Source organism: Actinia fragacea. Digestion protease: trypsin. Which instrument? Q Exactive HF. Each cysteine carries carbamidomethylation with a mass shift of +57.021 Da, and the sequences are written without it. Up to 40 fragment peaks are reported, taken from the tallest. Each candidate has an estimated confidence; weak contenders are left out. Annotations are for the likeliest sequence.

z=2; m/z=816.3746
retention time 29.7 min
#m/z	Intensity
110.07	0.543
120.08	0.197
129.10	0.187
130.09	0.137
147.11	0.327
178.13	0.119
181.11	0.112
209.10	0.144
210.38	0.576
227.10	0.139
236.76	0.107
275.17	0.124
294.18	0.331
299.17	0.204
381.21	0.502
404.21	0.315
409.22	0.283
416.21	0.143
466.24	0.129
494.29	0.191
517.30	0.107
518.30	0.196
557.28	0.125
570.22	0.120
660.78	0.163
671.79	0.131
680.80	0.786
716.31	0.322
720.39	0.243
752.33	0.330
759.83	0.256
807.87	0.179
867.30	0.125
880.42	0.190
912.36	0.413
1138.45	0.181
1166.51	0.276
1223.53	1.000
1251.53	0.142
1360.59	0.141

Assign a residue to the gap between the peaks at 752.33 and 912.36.
Delta = 160.03; match: cysteine (C) with carbamidomethylation (residue mass 160.03).

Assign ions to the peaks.
y1 at 147.11; y2 at 294.18; y3 at 381.21; y4 at 494.29; y6 at 720.39; y7 at 880.42; y10 at 1166.51; y11 at 1223.53; y12 at 1360.59; y12(2+) at 680.80; y13(2+) at 716.31; y14(2+) at 759.83; b4 at 409.22; b5 at 466.24; b8 at 752.33; b9 at 912.36; b11 at 1138.45; b12 at 1251.53; y1-H2O at 129.10; y1-NH3 at 130.09; y12-H2O(2+) at 671.79; b13-H2O(2+) at 660.78; prec-NH3(2+) at 807.87; internal-AH-CO at 181.11; internal-AH at 209.10; internal-PE at 227.10; immonium H at 110.07; immonium F at 120.08

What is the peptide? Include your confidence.
LSAHGGNDCPELSFK (firm)